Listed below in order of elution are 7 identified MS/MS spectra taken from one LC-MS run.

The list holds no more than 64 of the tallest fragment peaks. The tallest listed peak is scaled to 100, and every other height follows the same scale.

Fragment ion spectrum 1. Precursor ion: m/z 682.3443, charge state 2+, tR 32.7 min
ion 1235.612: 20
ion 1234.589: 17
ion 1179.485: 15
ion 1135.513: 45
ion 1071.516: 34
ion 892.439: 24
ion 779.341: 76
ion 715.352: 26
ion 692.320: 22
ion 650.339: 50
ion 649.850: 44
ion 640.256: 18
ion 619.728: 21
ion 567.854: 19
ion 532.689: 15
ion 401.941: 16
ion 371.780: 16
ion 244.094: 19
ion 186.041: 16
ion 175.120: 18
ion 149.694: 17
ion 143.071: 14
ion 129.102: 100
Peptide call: KVNELSGGM[+15.9949]QQR at M+1 (very strong, 99%)
Molecular formula: C54H95N19O20S
Theoretical neutral mass: 1361.6721 Da
Bond coverage: 6 of 11
Order taken from the database: N3-E4, G7-Q11
Marked peaks:
ion	m/z
y1	175.12
y6	692.32
y7	779.34
y8	892.44
y10	1135.51
y11	1234.59
y7-CH4SO	715.35
prec-CH4SO++	649.85

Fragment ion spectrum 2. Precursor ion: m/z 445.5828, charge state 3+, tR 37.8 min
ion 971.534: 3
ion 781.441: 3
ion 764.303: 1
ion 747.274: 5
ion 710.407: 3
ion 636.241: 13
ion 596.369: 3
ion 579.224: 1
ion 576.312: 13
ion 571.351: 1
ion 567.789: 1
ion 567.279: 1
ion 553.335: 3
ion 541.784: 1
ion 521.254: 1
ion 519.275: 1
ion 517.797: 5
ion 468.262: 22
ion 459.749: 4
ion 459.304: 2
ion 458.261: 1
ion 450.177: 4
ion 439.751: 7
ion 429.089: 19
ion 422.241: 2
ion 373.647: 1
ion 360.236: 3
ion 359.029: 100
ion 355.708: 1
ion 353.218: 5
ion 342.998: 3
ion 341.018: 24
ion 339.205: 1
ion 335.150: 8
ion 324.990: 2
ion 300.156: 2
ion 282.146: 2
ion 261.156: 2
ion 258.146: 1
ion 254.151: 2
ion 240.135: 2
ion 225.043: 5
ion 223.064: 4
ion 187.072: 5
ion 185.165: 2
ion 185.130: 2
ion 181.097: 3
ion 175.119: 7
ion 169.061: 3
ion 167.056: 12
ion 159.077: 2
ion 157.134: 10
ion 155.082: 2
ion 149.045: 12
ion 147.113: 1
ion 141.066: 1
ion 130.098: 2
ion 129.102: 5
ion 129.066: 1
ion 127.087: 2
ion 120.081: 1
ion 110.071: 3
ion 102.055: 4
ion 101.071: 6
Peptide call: EGLVGPANHVGKR at M+1 (very strong, 99%)
Molecular formula: C57H96N20O17
Theoretical neutral mass: 1332.7262 Da
Bond coverage: 10 of 12
Order taken from the database: E1-G2, G11-K12
Marked peaks:
ion	m/z
y1	175.12
y3	360.24
y4	459.30
y5	596.37
y6	710.41
y6++	355.71
y7	781.44
y8++	439.75
y9++	468.26
y10++	517.80
b2	187.07
b3	300.16
y9-NH3++	459.75
b2-H2O	169.06
b3-H2O	282.15
a1	102.06
a2	159.08
internal VGP	254.15
H immonium	110.07

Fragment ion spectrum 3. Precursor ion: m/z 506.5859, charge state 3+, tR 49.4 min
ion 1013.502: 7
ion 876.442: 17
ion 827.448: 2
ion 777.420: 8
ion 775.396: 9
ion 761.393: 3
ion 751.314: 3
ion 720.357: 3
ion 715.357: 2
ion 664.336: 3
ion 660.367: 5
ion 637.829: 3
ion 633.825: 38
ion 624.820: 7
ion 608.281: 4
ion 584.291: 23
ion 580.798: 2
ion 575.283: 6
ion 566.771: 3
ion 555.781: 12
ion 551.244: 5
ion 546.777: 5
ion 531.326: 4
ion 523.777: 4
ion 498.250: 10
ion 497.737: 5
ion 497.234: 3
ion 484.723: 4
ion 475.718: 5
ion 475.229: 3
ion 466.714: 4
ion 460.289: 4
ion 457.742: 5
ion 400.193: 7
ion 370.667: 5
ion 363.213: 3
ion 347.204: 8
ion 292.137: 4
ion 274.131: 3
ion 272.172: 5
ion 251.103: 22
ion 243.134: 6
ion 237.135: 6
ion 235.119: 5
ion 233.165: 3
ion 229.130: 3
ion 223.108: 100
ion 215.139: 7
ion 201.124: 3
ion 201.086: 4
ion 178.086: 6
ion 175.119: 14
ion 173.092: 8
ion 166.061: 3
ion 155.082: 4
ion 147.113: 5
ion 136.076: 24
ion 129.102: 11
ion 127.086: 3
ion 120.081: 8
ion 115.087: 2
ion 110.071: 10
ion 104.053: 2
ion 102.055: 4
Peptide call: SYVGPHTDEAITAR at M+1 (very strong, 99%)
Molecular formula: C65H101N19O23
Theoretical neutral mass: 1515.7318 Da
Bond coverage: 12 of 13
Order taken from the database: T12-A13
Marked peaks:
ion	m/z
y1	175.12
y3	347.20
y4	460.29
y5	531.33
y6	660.37
y7	775.40
y8	876.44
y9	1013.50
y10++	555.78
y11++	584.29
y12++	633.83
y13++	715.36
b2	251.10
y2-NH3	229.13
y9-H2O++	498.25
y10-H2O++	546.78
y11-H2O++	575.28
y12-H2O++	624.82
a2	223.11
internal GP-CO	127.09
internal GP	155.08
internal TA	173.09
internal EA	201.09
internal IT	215.14
internal PH	235.12
E immonium	102.06
H immonium	110.07
Y immonium	136.08

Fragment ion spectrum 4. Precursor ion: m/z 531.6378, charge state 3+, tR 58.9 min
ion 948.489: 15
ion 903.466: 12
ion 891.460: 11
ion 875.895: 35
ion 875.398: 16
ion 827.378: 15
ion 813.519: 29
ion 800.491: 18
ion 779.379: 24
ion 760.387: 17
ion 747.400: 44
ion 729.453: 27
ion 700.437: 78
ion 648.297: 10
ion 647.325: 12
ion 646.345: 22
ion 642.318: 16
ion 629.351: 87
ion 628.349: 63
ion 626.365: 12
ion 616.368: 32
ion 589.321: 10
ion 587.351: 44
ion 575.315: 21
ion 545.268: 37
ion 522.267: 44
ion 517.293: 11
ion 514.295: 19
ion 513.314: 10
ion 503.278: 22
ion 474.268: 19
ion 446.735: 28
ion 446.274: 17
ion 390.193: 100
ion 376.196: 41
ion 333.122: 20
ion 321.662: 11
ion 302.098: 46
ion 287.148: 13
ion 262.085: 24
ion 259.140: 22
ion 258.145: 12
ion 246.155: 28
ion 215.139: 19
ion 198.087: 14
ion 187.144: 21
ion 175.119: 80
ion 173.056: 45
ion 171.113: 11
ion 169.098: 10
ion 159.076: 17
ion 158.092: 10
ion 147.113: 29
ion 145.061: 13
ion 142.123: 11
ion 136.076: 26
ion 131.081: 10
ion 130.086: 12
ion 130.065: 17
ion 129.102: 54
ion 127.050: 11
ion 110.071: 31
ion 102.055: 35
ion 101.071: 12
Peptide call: SRETAPHILIVEAR at M+1 (very strong, 99%)
Molecular formula: C69H118N22O21
Theoretical neutral mass: 1590.8842 Da
Bond coverage: 8 of 13
Order taken from the database: S1-A5, V11-E12
Marked peaks:
ion	m/z
y1	175.12
y2	246.16
y4	474.27
y5	587.35
y6	700.44
y7	813.52
b5	545.27
b6	642.32
b6++	321.66
b7	779.38
b7++	390.19
b8++	446.74
b9++	503.28
y1-NH3	158.09
E immonium	102.06
H immonium	110.07

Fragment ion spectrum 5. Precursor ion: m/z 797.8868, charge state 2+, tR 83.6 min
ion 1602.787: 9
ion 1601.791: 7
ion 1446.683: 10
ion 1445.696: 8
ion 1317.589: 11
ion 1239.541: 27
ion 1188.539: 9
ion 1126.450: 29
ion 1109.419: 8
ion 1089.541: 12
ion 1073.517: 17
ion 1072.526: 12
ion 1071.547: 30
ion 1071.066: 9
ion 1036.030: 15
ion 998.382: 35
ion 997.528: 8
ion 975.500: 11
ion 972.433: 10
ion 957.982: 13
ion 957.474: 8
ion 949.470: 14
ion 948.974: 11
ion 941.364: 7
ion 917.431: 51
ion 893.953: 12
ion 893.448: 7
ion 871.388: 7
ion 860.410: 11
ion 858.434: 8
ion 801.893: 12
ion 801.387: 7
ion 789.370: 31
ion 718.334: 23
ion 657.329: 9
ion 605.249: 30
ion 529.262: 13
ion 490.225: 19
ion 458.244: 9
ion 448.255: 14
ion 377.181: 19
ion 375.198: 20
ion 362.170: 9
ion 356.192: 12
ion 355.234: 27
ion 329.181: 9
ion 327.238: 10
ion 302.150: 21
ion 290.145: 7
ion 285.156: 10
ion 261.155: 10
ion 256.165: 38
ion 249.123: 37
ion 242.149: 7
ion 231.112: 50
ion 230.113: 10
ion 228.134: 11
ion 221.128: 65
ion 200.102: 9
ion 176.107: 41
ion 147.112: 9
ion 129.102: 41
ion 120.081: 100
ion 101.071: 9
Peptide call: AALVIQGGC[+57.0215]FTADDR at M+1 (strong, 85%); or anything else (very weak, 15%)
Molecular formula: C67H108N20O23S
Theoretical neutral mass: 1592.7617 Da
Bond coverage: 6 of 14
Order taken from the database: A1-L3, G8-D13, D14-R15
Marked peaks:
ion	m/z
y2	290.15
y8	941.36
y9	998.38
y10	1126.45
y11	1239.54
b3	256.17
b4	355.23
y10-NH3	1109.42
a4	327.24
internal IQGG	356.19
Q immonium	101.07
F immonium	120.08

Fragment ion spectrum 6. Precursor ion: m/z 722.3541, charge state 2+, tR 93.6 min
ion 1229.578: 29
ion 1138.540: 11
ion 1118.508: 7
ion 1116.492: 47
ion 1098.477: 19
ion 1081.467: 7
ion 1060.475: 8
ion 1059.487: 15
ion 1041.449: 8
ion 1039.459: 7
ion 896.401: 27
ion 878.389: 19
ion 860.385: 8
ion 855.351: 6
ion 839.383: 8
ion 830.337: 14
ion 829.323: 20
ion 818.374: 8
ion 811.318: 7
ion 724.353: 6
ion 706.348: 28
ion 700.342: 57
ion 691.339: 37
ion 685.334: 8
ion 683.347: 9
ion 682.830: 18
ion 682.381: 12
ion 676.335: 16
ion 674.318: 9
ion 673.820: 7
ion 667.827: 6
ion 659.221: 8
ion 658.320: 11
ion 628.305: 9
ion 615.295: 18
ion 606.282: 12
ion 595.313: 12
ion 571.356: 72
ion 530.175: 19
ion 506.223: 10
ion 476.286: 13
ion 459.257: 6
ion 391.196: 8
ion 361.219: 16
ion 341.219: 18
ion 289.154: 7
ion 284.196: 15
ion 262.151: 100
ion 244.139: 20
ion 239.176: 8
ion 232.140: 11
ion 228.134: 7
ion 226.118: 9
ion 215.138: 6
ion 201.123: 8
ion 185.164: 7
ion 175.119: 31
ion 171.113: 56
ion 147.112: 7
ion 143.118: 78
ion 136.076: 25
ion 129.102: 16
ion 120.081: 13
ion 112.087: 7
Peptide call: GILGYTDEPLVSR with an aluminium ion in place of three protons (+23.958 Da); the site is not settled (strong, 90%)
Marked peaks:
ion	m/z
y1	175.12
y2	262.15
y3	361.22
y5	571.36
y6	724.35
y7	839.38
b2	171.11
b3	284.20
b4	341.22
y2-H2O	244.14
y6-H2O	706.35
y12-NH3++	685.33
b8-H2O	855.35
a2	143.12
R-NH3 immonium	112.09
Y immonium	136.08

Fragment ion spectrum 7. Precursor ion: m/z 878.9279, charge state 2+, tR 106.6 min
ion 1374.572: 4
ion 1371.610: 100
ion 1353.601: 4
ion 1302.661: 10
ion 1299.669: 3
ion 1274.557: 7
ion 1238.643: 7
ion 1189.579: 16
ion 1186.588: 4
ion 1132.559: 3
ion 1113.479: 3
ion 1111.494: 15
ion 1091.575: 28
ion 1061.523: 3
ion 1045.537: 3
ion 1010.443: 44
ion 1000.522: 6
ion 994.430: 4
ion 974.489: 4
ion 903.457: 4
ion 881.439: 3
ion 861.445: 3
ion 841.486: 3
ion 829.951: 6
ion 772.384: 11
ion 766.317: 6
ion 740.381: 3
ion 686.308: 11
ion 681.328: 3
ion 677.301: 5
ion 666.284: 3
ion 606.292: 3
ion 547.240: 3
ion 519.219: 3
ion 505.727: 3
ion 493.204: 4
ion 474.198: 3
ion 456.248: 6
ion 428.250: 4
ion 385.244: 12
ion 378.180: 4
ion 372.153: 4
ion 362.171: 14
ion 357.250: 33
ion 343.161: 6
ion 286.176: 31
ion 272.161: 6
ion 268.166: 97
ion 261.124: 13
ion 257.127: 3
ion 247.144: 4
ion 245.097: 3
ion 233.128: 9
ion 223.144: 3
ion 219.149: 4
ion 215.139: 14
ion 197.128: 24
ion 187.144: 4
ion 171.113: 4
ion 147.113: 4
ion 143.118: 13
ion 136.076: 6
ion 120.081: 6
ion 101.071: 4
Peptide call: LTAVPYTPFC[+57.0215]IDC[+57.0215]AK at M+1 (very strong, 99%)
Molecular formula: C79H122N18O23S2
Theoretical neutral mass: 1754.8372 Da
Bond coverage: 11 of 14
Order taken from the database: L1-T2, P8-F9, C13-A14
Marked peaks:
ion	m/z
y1	147.11
y3	378.18
y4	493.20
y5	606.29
y6	766.32
y8	1010.44
y8++	505.73
y9	1111.49
y10	1274.56
y11	1371.61
y11++	686.31
b2	215.14
b3	286.18
b4	385.24
y9-H2O++	547.24
y11-H2O	1353.60
y11-H2O++	677.30
b2-H2O	197.13
b3-H2O	268.17
b10-H2O	1132.56
a2	187.14
a4	357.25
internal AV-CO	143.12
internal AV	171.11
internal PY-CO	233.13
internal PY	261.12
internal TAV	272.16
internal PYT	362.17
F immonium	120.08
Y immonium	136.08

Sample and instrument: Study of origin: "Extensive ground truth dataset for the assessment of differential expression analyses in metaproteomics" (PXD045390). Protease for the digest: trypsin. The mass spectrometer used was Orbitrap Exploris 480, with HCD as the fragmentation method.